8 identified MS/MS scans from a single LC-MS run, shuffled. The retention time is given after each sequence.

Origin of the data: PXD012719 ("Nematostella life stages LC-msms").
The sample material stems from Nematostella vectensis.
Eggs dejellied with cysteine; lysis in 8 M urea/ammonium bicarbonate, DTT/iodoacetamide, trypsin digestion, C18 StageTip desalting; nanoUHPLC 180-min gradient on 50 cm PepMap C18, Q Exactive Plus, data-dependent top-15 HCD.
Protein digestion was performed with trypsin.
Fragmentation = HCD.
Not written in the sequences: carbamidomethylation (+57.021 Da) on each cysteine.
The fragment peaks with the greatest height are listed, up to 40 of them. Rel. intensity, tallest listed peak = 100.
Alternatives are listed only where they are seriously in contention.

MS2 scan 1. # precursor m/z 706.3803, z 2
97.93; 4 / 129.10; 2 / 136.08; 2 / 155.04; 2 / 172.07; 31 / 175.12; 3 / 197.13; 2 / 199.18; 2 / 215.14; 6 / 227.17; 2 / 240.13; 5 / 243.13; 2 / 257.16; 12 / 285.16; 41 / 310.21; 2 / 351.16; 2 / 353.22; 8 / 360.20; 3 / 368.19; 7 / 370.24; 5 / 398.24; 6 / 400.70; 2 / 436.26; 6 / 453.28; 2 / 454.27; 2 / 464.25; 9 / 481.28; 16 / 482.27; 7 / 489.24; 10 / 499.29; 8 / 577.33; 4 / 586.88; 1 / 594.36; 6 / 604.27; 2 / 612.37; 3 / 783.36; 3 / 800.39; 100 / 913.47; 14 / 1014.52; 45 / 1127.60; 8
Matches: {"GNLITIPVDENAR": "99%"}
Peak annotations:
155.04,b2-NH3
172.07,b2
175.12,y1
197.13,int PV
199.18,int LI-CO
215.14,int IT
227.17,int LI
257.16,a3
285.16,b3
310.21,int IPV
360.20,y3
370.24,a4
398.24,b4
400.70,y7^2
481.28,b5-H2O
489.24,y4
499.29,b5
594.36,b6-H2O
604.27,y5
612.37,b6
783.36,y7-NH3
800.39,y7
913.47,y8
1014.52,y9
1127.60,y10
tR = 84.7 min

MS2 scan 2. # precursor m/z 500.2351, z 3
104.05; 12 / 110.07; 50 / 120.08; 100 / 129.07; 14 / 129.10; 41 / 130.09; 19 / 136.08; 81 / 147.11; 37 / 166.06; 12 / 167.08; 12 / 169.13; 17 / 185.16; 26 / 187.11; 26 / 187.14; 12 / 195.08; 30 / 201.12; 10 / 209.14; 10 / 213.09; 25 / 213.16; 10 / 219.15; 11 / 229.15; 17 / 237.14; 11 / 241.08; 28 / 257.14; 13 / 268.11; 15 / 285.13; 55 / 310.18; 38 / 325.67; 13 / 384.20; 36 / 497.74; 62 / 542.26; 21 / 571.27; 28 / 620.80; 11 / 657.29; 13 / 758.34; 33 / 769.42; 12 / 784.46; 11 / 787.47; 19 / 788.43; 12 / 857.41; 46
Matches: {"EEVFHVTDTMYK": "99%"}
Peak annotations:
104.05,immonium M
110.07,immonium H
120.08,immonium F
129.10,y1-H2O
130.09,y1-NH3
136.08,immonium Y
147.11,y1
201.12,int VT
209.14,int HV-CO
237.14,int HV
241.08,b2-H2O
257.14,int FH-CO
285.13,int FH
310.18,y2
384.20,int VFH
497.74,y8^2
542.26,y4
571.27,y9^2
620.80,y10^2
657.29,y5
758.34,y6
857.41,y7
tR = 71.0 min

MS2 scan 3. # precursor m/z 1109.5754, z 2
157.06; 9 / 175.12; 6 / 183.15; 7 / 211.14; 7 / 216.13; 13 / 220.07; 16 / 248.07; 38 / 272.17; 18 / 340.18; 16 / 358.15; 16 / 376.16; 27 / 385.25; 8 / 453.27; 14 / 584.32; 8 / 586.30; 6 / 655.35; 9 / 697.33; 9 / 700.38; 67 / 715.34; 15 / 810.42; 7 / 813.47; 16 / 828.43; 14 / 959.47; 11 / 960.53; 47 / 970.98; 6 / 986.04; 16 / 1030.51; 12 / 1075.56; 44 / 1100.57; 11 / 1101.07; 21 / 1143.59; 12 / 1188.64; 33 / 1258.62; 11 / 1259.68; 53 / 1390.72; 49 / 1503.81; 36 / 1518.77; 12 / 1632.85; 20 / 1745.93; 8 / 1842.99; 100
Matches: {"CSKPLELMAIDFLPSMLPR": "99%"}
Peak annotations:
175.12,y1
183.15,int PL-CO
211.14,int PL
216.13,int SK
220.07,a2
248.07,b2
272.17,y2
340.18,int PLE
358.15,b3-H2O
376.16,b3
385.25,y3
453.27,int PLEL
586.30,b5
655.35,int PLELMA
697.33,b6-H2O
700.38,y6
715.34,b6
810.42,b7-H2O
813.47,y7
828.43,b7
959.47,b8
960.53,y8
986.04,y17^2
1030.51,b9
1075.56,y9
1100.57,precursor-H2O^2
1101.07,precursor-NH3^2
1143.59,b10
1188.64,y10
1258.62,b11
1259.68,y11
1390.72,y12
1503.81,y13
1518.77,b13
1632.85,y14
1745.93,y15
1842.99,y16
tR = 135.5 min

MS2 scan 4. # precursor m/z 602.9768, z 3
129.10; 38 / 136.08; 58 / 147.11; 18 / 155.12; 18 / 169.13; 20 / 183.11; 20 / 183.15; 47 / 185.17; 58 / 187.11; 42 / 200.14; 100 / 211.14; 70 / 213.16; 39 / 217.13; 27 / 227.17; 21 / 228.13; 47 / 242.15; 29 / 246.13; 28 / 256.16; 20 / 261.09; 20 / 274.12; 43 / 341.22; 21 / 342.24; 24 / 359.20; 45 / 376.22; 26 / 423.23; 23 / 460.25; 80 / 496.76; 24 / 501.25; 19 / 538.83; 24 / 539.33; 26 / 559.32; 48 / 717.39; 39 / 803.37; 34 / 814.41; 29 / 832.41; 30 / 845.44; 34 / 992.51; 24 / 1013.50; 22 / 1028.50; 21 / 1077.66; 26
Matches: {"NILCLFDVDGTVTPSR": "90%"}
Peak annotations:
200.14,a2
228.13,b2
341.22,b3
359.20,y3
460.25,y4
501.25,b4
559.32,y5
717.39,y7
814.41,y8-H2O
832.41,y8
1028.50,y10-H2O
tR = 122.2 min

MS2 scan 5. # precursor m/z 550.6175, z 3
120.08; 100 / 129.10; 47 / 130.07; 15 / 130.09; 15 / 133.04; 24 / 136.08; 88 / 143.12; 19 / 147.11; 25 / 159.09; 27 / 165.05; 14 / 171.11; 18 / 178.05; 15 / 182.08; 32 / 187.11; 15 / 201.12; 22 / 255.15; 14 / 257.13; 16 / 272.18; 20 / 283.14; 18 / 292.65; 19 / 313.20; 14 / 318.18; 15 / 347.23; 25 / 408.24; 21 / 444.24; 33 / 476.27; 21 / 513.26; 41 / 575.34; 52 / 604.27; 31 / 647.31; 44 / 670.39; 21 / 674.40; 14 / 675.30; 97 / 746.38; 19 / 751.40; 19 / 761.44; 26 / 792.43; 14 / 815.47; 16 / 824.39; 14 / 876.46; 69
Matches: {"RGVMCAVDSVVESLK": "99%"}
Peak annotations:
129.10,y1-H2O
130.09,y1-NH3
133.04,immonium C(cam)
147.11,y1
313.20,b3
347.23,y3
444.24,b4
476.27,y4
575.34,y5
604.27,b5
647.31,a6
674.40,y6
675.30,b6
761.44,y7
876.46,y8
tR = 99.7 min

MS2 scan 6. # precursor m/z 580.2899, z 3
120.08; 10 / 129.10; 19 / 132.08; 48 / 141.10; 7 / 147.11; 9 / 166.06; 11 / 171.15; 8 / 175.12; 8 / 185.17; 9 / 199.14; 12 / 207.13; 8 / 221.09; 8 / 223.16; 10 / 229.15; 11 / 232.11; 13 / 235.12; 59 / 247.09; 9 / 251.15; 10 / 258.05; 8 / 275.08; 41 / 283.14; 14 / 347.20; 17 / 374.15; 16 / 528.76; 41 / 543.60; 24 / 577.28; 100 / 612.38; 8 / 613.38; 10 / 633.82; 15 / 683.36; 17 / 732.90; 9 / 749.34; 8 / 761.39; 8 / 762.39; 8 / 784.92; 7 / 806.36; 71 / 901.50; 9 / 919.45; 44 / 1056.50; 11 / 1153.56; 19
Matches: {"NCVVLPHIGSAEDATR": "99%"}
Peak annotations:
171.15,int VV-CO
175.12,y1
199.14,int VV
223.16,int HI-CO
235.12,int PH
247.09,a2
251.15,int HI
258.05,b2-NH3
275.08,b2
347.20,y3
374.15,b3
528.76,y10^2
577.28,y11^2
633.82,y12^2
732.90,y14^2
749.34,y7
806.36,y8
919.45,y9
1056.50,y10
1153.56,y11
tR = 68.0 min

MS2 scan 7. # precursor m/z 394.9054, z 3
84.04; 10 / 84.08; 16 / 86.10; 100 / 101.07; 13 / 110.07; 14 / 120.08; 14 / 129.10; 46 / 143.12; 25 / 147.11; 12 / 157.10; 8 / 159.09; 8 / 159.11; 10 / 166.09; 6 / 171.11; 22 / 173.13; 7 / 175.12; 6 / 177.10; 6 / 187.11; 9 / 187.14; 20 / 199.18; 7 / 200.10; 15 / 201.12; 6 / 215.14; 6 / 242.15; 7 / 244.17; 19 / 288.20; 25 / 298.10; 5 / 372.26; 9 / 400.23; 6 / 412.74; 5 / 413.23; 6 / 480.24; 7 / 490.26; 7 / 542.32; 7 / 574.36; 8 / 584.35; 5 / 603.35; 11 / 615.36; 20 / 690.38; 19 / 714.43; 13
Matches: {"VGLAQVGWKPK": "99%"}
Peak annotations:
84.04,immonium Q-NH3
84.08,immonium K-NH3
86.10,immonium L/I
101.07,immonium Q
129.10,a2
143.12,int GL-CO
147.11,y1
157.10,b2
159.09,immonium W
171.11,int GL
200.10,int AQ
242.15,int GLA
244.17,y2
372.26,y3
413.23,y7-NH3^2
542.32,y10^2
615.36,y5
714.43,y6
tR = 61.2 min

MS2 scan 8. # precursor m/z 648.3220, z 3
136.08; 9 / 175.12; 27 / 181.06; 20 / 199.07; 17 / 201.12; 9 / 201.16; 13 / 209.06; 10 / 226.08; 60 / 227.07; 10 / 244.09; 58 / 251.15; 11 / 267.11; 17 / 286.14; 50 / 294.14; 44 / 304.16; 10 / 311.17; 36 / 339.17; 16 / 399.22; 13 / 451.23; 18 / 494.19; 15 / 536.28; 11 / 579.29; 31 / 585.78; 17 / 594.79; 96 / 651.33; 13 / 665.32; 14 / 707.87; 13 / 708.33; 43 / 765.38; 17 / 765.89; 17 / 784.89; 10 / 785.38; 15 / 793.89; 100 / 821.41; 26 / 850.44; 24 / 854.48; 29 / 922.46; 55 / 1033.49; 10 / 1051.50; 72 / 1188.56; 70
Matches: {"ENIGDLIHETLEQFER": "99%"}
Peak annotations:
175.12,y1
226.08,b2-H2O
227.07,b2-NH3
244.09,b2
251.15,int IH
267.11,int HE
286.14,int IGD
304.16,y2
339.17,b3-H2O
399.22,int IGDL
451.23,y3
579.29,y4
585.78,y9-H2O^2
594.79,y9^2
651.33,y10^2
707.87,y11^2
708.33,y5
765.38,y12^2
765.89,y12^2 isotope
784.89,y13-H2O^2
785.38,y13-NH3^2
793.89,y13^2
821.41,y6
850.44,y14^2
922.46,y7
1033.49,y8-H2O
1051.50,y8
1188.56,y9
tR = 145.5 min